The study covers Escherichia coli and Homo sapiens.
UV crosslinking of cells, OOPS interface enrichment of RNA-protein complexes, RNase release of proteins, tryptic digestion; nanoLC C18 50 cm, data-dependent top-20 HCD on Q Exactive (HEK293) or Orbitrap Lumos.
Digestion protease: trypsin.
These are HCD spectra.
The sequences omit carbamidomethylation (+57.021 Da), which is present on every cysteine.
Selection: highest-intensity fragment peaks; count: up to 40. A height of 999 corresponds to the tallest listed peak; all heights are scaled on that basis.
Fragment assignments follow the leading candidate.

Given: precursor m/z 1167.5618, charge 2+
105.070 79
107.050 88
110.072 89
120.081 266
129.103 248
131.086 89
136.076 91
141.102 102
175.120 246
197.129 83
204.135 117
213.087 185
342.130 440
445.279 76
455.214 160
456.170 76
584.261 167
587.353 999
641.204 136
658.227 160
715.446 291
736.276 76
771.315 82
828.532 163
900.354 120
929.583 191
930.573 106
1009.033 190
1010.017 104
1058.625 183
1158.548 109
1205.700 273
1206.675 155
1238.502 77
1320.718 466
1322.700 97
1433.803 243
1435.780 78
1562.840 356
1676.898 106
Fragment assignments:
120.081 imm F
175.120 y1+
213.087 internal PD
342.130 internal PDE
455.214 internal PDEI
456.170 internal NPDE
584.261 internal PDEIE
587.353 y5+
641.204 b6-NH3+
658.227 b6+
715.446 y6+
771.315 b7+
828.532 y7+
900.354 b8+
929.583 y8+
1009.033 y17++
1058.625 y9+
1158.548 precursor-NH3++
1205.700 y10+
1320.718 y11+
1433.803 y12+
1562.840 y13+
Putative peptide: DSNPDEIEIDFETLKPTTLR isolated at M+1 - fairly high, 90%
Mods: none | Monoisotopic mass: 2332.1434 Da | Intensity explained: 75% | Cleavages seen: 12 of 19 | Protein: Bromodomain-containing protein 3 (BRD3, Q15059) | Location: 608-627 | Taxon: Homo sapiens | Order taken from the database: D1-N3, P4-E6, P16-L19